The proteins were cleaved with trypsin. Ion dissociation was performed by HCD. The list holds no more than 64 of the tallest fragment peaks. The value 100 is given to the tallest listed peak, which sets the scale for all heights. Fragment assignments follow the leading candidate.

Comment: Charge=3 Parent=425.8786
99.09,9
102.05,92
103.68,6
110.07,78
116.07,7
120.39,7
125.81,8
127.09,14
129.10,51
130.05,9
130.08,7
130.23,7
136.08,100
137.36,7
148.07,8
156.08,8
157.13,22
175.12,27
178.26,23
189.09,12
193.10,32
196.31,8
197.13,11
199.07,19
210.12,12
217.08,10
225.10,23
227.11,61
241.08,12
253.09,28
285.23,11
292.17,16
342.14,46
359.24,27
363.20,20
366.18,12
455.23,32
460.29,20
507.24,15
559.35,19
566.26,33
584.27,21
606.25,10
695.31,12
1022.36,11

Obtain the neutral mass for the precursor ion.
1274.614 Da, the result of (m/z minus 1.00728) times 3.

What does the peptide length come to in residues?
It has 11 residues.

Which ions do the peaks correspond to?
227.11 y2
342.14 y3
455.23 y4
584.27 y5
292.17 b2
363.20 b3
566.26 y5-H2O
695.31 y6-H2O
189.09 internal-SE-CO
199.07 internal-SE-H2O
217.08 internal-SE
225.10 internal-DH-CO
253.09 internal-DH
366.18 internal-LDH
102.05 imm E
110.07 imm H
136.08 imm Y

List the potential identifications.
1. YKAISEELDHA (99%)

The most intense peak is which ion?
At m/z 136.08 the ion is imm Y, which denotes the immonium ion of tyrosine.